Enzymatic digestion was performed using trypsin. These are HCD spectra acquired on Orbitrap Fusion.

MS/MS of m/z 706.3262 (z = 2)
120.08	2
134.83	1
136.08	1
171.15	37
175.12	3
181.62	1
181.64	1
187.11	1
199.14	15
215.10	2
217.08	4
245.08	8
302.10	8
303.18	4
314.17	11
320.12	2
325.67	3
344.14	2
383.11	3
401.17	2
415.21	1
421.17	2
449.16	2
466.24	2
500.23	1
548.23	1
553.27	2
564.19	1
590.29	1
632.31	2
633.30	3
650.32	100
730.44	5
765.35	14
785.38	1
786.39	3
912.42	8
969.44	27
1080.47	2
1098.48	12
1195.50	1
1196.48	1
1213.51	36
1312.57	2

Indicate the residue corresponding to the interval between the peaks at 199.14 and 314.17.
Measured gap 115.03 versus residue mass 115.03: a match to aspartate (D).

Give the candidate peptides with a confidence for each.
VVDEGFDPSYGAR [almost certain]

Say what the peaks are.
175.12 = y1+; 303.18 = y3+; 466.24 = y4+; 553.27 = y5+; 650.32 = y6+; 325.67 = y6++; 765.35 = y7+; 912.42 = y8+; 969.44 = y9+; 1098.48 = y10+; 1213.51 = y11+; 1312.57 = y12+; 199.14 = b2+; 314.17 = b3+; 500.23 = b5+; 632.31 = y6-H2O+; 633.30 = y6-NH3+; 1080.47 = y10-H2O+; 1195.50 = y11-H2O+; 1196.48 = y11-NH3+; 171.15 = a2+; 187.11 = internal VD-CO; 215.10 = internal VD; 217.08 = internal DE-CO; 245.08 = internal DE; 302.10 = internal DEG; 320.12 = internal GFD; 344.14 = internal VDE; 401.17 = internal VDEG; 449.16 = internal DEGF; 120.08 = imm F; 136.08 = imm Y

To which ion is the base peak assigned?
The ion observed at m/z 650.32 is y6+. It represents the last 6 residues (PSYGAR), charge 1+.

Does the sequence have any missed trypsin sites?
Missed cleavages: none.